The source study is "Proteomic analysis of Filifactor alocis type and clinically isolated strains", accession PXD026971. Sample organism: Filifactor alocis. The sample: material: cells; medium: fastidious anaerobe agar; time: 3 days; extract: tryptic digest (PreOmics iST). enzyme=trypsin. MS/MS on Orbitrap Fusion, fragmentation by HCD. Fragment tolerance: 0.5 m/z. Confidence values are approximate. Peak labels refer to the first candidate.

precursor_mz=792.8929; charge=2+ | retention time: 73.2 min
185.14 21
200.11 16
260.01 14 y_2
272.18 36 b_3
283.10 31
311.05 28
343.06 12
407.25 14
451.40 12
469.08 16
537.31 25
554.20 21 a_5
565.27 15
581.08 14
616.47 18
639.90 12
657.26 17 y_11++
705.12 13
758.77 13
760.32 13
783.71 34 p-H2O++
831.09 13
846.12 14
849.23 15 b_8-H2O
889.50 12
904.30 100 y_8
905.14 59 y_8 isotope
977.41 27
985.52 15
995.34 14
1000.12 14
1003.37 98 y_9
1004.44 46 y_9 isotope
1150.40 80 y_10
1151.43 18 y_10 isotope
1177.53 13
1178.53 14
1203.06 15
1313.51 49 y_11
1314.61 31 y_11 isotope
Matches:
1. TGIYFVGEEEEAIK	90%
Modifications: none | Calculated mass: 1583.7719 Da | Explained intensity: 59% | Bond coverage: 5 of 13 | Protein match: Multifunctional fusion protein (msrB, D6GT56) | Position in protein: 95-108 | Residues the ladder does not order: T1-I3, G7-A12, I13-K14